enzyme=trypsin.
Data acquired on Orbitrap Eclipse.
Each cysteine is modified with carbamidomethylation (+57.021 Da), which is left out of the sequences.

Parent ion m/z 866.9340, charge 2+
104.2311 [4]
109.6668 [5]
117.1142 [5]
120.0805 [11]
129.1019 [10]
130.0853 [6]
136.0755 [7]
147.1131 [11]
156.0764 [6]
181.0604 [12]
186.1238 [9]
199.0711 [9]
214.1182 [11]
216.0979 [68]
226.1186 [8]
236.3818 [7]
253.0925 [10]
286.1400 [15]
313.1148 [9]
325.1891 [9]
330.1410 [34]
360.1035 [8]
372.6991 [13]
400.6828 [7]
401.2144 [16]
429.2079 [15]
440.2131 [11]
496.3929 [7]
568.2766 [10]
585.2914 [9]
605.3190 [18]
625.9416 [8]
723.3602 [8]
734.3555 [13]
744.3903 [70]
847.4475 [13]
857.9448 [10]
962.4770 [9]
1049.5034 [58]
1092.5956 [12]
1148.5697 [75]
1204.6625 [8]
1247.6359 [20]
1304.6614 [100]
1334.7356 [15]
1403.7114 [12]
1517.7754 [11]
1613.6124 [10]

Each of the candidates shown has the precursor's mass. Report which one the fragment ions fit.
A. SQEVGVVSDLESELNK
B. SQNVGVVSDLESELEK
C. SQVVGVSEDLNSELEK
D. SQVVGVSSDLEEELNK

Candidate B. Ion matches (b and y): 3 for A, 15 for B, 4 for C and 4 for D.

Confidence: 99%
Peak assignments:
mz,ion
129.10,y1-H2O
130.09,y1-NH3
147.11,y1
186.12,int. NV-CO
199.07,b2-NH3
214.12,int. NV
216.10,b2
313.11,b3-NH3
330.14,b3
401.21,a4
429.21,b4
568.28,b6-NH3
585.29,b6
605.32,y5
734.36,y6
847.45,y7
962.48,y8
1049.50,y9
1148.57,y10
1247.64,y11
1304.66,y12
1403.71,y13
1517.78,y14